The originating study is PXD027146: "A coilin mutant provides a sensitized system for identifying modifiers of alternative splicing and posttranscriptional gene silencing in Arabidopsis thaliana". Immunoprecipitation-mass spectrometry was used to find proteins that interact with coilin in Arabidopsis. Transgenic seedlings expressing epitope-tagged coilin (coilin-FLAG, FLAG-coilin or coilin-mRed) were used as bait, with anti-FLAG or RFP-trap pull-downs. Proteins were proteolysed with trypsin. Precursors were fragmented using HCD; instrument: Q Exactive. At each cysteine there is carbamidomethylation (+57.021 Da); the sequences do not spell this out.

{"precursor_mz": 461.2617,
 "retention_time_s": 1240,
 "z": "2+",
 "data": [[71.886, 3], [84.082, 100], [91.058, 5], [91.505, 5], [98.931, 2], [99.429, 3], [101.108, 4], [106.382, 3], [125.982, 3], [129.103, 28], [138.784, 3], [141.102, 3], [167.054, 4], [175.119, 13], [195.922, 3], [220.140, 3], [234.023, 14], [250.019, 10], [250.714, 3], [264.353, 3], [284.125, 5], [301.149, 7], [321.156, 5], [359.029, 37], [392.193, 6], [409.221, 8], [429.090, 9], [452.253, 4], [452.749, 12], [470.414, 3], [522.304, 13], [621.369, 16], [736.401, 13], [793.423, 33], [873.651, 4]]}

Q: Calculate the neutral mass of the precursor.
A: 920.509 Da, calculated as (m/z − 1.00728) × 2.

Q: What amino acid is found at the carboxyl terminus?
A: That is arginine (R).

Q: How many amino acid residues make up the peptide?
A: The peptide has 8 residues.

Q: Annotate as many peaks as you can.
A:
- 84.08: imm(K-NH3)
- 101.11: a1
- 175.12: y1
- 284.13: b3-NH3
- 301.15: b3
- 321.16: y2-NH3
- 392.19: y3-NH3
- 409.22: y3
- 452.25: parent-H2O^2
- 452.75: parent-NH3^2
- 522.30: y4
- 621.37: y5
- 736.40: y6
- 793.42: y7

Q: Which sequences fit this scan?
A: KGDVIAYR
P(correct): 99%
Also possible: -